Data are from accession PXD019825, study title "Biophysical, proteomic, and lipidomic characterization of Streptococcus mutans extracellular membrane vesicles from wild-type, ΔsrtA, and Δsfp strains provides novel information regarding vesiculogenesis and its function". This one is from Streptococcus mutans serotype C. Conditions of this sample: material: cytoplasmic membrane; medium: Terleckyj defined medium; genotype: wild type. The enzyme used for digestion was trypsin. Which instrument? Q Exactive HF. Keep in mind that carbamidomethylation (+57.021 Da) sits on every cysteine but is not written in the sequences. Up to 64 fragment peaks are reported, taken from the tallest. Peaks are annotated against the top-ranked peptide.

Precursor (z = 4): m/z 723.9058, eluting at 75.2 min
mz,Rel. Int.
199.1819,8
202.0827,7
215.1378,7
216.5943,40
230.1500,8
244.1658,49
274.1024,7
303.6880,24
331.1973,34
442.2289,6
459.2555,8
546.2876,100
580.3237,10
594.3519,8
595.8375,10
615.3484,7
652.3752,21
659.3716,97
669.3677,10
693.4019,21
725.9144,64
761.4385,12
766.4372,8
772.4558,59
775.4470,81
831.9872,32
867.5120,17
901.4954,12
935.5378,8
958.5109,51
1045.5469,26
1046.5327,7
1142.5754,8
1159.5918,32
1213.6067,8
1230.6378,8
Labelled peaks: 546.2876 y(5), 659.3716 y(6), 775.4470 b(14)^2+, 725.9144 b(13)^2+, 772.4558 y(7), 958.5109 y(9), 244.1658 y(2), 331.1973 y(3), 1159.5918 y(11), 831.9872 b(15)^2+, 1045.5469 y(10), 693.4019 b(6), 652.3752 b(12)^2+, 867.5120 b(16)^2+, 901.4954 y(8), 595.8375 b(11)^2+, 580.3237 b(5), 459.2555 y(4), 1213.6067 y(12)-NH3, 1142.5754 y(11)-NH3, 766.4372 b(14)-H2O^2+, 935.5378 b(8), 1230.6378 y(12), 230.1500 b(2), 202.0827 int NS, 274.1024 int SGE, 615.3484 int PSALFV, 442.2289 y(4)-NH3
Suggested sequence: TKVNHLKNPSALFVIANSGELLSQSPK (confident)
Modified residues: none
Theoretical neutral mass: 2891.5869 Da
Intensity explained: 87%
Cleavages seen: 19 of 26
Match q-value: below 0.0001
Protein match: Siderophore ABC transporter substrate-binding protein (IGS65_003235, A0AAX1K482)
Position in protein: 204-230
Taxon: Streptococcus mutans
Neutral mass: 2891.594 Da